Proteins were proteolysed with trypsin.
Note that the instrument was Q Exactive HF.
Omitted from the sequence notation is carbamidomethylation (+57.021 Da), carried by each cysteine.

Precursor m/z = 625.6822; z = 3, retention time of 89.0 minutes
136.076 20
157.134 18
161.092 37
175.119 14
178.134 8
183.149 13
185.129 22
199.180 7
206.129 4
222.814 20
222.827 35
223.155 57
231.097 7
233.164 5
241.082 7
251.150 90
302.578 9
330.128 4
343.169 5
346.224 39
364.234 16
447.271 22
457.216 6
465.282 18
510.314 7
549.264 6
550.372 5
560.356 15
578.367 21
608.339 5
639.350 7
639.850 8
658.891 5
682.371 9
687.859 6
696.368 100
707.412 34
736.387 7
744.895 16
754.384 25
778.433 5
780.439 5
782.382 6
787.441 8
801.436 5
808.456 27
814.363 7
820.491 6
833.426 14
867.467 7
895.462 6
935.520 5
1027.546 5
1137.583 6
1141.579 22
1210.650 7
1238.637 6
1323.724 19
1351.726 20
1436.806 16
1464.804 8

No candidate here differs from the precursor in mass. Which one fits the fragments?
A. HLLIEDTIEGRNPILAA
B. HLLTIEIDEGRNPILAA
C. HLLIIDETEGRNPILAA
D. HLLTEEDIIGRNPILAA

Which one? B, HLLTIEIDEGRNPILAA. Matching the b and y ions to the spectrum gives 8 for A, 12 for B, 8 for C and 8 for D.

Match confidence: high
Fragment ions:
157.134  int. LA-CO
161.092  y2
185.129  int. LA
223.155  a2
251.150  b2
346.224  b3-H2O
364.234  b3
447.271  b4-H2O
457.216  int. EGRN
465.282  b4
550.372  a5
560.356  b5-H2O
578.367  b5
639.350  b11^2
639.850  b11^2 isotope
687.859  b12-NH3^2
696.368  b12^2
707.412  b6
736.387  b13-NH3^2
744.895  b13^2
801.436  b14^2
820.491  b7
935.520  b8